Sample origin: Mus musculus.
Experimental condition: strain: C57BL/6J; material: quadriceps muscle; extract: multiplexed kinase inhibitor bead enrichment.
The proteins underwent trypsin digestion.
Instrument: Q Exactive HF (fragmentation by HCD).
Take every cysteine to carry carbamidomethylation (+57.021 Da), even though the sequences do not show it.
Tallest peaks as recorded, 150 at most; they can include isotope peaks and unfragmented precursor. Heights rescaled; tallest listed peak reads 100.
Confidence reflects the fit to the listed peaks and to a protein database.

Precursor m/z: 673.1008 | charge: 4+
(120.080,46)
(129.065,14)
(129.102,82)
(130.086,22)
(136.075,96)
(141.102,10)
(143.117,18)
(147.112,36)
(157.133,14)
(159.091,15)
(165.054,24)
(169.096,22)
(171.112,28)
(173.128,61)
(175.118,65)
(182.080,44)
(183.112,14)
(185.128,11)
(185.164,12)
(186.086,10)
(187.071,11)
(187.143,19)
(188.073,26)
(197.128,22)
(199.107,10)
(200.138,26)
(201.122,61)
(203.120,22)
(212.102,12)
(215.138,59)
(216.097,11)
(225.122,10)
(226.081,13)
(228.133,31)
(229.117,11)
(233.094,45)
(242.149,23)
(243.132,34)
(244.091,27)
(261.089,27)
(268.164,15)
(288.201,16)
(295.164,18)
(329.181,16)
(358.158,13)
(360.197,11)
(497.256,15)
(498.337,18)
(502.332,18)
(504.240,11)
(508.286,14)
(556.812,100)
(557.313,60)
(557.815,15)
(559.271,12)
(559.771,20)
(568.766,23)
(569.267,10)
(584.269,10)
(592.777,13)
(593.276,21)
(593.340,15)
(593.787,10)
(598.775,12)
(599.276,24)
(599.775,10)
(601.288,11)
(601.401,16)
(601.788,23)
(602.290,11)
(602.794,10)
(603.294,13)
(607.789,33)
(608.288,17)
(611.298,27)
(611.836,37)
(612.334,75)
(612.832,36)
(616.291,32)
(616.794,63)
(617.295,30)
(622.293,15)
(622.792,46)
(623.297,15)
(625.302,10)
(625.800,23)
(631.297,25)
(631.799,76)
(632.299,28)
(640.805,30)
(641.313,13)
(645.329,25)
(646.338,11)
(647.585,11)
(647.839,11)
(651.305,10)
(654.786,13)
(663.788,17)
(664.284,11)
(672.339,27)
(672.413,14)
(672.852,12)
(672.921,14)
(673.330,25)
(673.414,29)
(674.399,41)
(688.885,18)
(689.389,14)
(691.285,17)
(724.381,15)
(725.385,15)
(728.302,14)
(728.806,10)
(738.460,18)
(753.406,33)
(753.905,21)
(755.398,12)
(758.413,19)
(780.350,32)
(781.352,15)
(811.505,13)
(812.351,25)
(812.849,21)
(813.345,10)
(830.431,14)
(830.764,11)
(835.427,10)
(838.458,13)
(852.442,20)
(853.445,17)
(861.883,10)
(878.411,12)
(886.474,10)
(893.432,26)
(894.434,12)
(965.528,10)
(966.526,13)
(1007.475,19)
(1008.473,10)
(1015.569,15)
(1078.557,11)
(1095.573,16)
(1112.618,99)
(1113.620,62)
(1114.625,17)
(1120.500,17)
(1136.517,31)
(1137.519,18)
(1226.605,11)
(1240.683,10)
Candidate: TPLHSN(deam)ELNEITVQPGGYHVLTLR
Match confidence: 70%
Annotated peaks: immonium Y at 136.08, a2+ at 171.11, y1+ at 175.12, b2+ at 199.11, int(PGG) at 212.10, y2+ at 288.20, int(TVQ) at 329.18, int(N(deam)EL) at 358.16, y4+ at 502.33, b9++ at 504.24, y9++ at 508.29, y10++ at 556.81, y10++ 13C at 557.31, y10++ 13C2 at 557.82, b10++ at 568.77, b10++ 13C at 569.27, y5+ at 601.40, y11-H2O++ at 611.84, y11-NH3++ at 612.33, y11-NH3++ 13C at 612.83, b11-NH3++ at 616.79, b11-NH3++ 13C at 617.30, b11++ at 625.30, y23++++ at 647.84, b6+ at 651.31, y6+ at 738.46, b7+ at 780.35, b7+ 13C at 781.35, b8+ at 893.43, b8+ 13C at 894.43, b9+ at 1007.48, b9+ 13C at 1008.47, y9+ at 1015.57, y10+ at 1112.62, y10+ 13C at 1113.62, y10+ 13C2 at 1114.63, b10+ at 1136.52, b10+ 13C at 1137.52, y11+ at 1240.68